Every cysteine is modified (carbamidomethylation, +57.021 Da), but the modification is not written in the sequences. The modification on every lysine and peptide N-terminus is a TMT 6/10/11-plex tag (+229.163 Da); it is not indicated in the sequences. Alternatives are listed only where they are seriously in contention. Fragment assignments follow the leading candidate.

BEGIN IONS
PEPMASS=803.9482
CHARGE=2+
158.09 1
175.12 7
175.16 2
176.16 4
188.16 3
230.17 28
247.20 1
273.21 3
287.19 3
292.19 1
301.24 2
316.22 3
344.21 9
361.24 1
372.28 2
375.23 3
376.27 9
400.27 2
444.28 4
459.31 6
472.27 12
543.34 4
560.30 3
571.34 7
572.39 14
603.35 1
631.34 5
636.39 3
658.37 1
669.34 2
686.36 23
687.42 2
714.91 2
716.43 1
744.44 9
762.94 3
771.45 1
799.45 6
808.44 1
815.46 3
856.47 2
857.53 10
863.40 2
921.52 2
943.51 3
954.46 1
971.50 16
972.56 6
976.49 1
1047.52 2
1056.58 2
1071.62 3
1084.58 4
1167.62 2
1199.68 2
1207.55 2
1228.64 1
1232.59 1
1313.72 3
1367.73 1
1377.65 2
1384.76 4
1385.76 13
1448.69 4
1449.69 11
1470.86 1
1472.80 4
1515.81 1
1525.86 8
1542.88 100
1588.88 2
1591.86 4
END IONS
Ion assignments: 376.27 y1+, 636.39 y3+, 808.44 y5+, 921.52 y6+, 344.21 b1+, 472.27 b2+, 571.34 b3+, 686.36 b4+, 799.45 b5+, 856.47 b6+, 971.50 b7+, 1084.58 b8+, 459.31 y2-CH4SO+, 572.39 y3-CH4SO+, 687.42 y4-CH4SO+, 857.53 y6-CH4SO+, 972.56 y7-CH4SO+, 1071.62 y8-CH4SO+, 1199.68 y9-CH4SO+, 669.34 b4-NH3+, 954.46 b7-NH3+, 1167.62 b9-CH4SO+, 316.22 a1+, 444.28 a2+, 543.34 a3+, 658.37 a4+, 771.45 a5+, 1056.58 a8+, 230.17 cleaved tag
First choice: NQVDLGDLM(ox)K
Confidence: 99%
Modified residues: oxidation on M9; Calculated monoisotopic mass: 1605.8802 Da; Matched intensity: 44%; Bonds covered: 9 of 9; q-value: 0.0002; Protein's organism: Nematostella vectensis; Measured neutral mass: 1605.882 Da; Stretches of unproven order: none

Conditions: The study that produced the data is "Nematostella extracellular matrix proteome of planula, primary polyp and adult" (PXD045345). Taxonomy: Nematostella vectensis. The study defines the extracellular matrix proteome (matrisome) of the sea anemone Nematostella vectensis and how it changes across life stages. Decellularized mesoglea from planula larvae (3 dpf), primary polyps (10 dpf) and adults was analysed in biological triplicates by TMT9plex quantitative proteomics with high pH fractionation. The sample: material: decellularized mesoglea (extracellular matrix). Protein cleavage by trypsin. The instrument was Q Exactive.